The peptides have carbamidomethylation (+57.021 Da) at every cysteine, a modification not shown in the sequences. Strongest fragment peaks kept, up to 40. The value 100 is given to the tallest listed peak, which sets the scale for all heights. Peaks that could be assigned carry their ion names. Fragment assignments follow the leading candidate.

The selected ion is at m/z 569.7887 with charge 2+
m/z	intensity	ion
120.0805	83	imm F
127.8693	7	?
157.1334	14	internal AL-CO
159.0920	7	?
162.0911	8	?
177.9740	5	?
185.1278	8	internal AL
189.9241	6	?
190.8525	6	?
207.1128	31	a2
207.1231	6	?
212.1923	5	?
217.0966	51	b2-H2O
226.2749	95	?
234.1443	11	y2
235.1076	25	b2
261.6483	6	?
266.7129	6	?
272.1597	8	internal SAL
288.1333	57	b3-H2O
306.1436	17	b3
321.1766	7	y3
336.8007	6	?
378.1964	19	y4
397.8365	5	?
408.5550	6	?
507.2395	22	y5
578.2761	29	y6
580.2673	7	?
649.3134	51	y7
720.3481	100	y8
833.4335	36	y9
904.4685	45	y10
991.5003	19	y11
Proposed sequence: FSALAAAEGSSK [99%]
Mods: none; Elemental formula: C49H79N13O18; Precursor mass error: -3.3 ppm; Backbone bonds with an ion: 10 of 11; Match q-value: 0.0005; From protein: isoleucine--tRNA ligase (CHLRE_16g651750v5, A8J9F3); Protein's organism: Chlamydomonas reinhardtii; Neutral mass: 1137.563 Da; Termini: one end was not made by the enzyme; Order not fixed by the main ion series: S11-K12

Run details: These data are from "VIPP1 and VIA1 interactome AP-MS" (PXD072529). Species listed for the study: Synechocystis sp. PCC 6803 and Chlamydomonas reinhardtii. Conditions of this sample: extract: co-immunoprecipitation eluate, in-gel trypsin digest. Proteins were subjected to digestion with trypsin. Fragmented by HCD.